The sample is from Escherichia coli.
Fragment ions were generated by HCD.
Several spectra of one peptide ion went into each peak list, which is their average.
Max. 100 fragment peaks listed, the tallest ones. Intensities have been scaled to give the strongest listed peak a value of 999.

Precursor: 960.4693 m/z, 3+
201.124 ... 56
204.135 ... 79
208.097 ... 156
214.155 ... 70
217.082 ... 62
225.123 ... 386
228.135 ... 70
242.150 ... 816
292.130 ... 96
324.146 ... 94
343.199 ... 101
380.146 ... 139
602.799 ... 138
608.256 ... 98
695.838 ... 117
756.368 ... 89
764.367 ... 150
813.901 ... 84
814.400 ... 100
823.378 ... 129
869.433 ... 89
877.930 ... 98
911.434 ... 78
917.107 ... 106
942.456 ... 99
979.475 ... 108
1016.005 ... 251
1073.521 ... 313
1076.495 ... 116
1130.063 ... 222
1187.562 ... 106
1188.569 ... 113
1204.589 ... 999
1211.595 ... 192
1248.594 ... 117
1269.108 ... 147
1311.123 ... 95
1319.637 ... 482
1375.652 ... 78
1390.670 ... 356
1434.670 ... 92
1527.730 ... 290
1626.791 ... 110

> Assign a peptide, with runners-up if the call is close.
{"LQTDYLDLYQVHWPQRPTNC(+57.02)FGK": 0.99}

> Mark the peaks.
204.135 (y2) | 214.155 (a2) | 217.082 (int TD) | 225.123 (b2-NH3) | 228.135 (int QV) | 242.150 (b2) | 292.130 (int YQ) | 324.146 (int HW) | 343.199 (b3) | 380.146 (int TDY) | 602.799 (y10++) | 608.256 (y5-NH3) | 695.838 (y11++) | 764.367 (y12++) | 813.901 (y13++) | 814.400 (y13++ isotope) | 823.378 (y7) | 877.930 (y14++) | 942.456 (b15-NH3++) | 979.475 (y8) | 1016.005 (y16++) | 1073.521 (y17++) | 1130.063 (y18++) | 1187.562 (y10-NH3) | 1188.569 (y10-NH3 isotope) | 1204.589 (y10) | 1211.595 (y19++) | 1269.108 (y20++) | 1311.123 (y21-NH3++) | 1319.637 (y21++) | 1390.670 (y11) | 1527.730 (y12) | 1626.791 (y13)

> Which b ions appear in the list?
b2 and b3.

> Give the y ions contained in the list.
y2, y7, y8, y10, y11, y12, y13, y14, y16, y17, y18, y19, y20 and y21.